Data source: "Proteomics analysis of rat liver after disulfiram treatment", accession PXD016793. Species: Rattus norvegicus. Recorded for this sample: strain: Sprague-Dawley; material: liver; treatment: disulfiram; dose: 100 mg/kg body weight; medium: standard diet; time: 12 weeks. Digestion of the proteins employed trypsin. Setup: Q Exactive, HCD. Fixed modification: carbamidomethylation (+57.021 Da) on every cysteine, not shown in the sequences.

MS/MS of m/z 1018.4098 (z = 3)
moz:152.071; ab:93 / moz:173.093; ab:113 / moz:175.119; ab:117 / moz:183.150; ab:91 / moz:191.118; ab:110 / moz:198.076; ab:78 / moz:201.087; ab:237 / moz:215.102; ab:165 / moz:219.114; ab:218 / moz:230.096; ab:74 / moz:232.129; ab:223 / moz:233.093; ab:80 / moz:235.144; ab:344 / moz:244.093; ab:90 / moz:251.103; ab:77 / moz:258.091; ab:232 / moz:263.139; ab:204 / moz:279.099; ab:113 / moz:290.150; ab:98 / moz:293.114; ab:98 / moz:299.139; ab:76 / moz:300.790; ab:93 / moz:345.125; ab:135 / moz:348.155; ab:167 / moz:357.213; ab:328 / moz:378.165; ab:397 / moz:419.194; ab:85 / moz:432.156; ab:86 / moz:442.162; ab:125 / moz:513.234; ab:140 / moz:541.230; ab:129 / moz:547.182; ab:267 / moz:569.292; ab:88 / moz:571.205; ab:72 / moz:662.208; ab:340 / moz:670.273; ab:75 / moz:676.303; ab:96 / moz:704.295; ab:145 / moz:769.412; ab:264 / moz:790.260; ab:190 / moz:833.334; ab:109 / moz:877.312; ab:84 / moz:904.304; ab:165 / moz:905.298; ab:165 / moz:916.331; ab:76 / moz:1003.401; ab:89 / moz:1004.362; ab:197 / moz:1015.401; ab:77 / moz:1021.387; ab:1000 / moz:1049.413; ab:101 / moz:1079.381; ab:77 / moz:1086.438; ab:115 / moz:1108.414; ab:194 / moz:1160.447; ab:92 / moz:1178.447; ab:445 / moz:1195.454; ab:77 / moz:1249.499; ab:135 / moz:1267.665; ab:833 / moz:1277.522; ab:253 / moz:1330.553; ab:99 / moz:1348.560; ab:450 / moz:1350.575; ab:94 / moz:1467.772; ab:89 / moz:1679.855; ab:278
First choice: VYDYYETDEVAFAEYSSPCSSDDQNV
Certainty: 0.99
PTMs: only the fixed ones; Elemental formula: C132H181N29O53S; Calculated mass: 3052.2080 Da
Annotated peaks: y9 = 1021.387; b11 = 1348.560; b9 = 1178.447; b3 = 378.165; a2 = 235.144; int PCSSDD = 662.208; int PCSSD = 547.182; b10 = 1277.522; int AE = 201.087; int PC = 258.091; y2 = 232.129; int AF = 219.114; b2 = 263.139; y9-NH3 = 1004.362; y10 = 1108.414; int FAE = 348.155; y2-NH3 = 215.102; b5 = 704.295; a4 = 513.234; int SPC = 345.125; b4 = 541.230; int YDY = 442.162; int YD = 279.099; int AE-CO = 173.093; int AF-CO = 191.118; b6 = 833.334; b8 = 1049.413; b11-H2O = 1330.553; int YE = 293.114; int AFA = 290.150; a5 = 676.303; b9-H2O = 1160.447; int DQ = 244.093; int SSPC = 432.156; int AFAE = 419.194; int YS-H2O = 233.093; y11 = 1195.454; int YS = 251.103; int PC-CO = 230.096; int DYYE = 571.205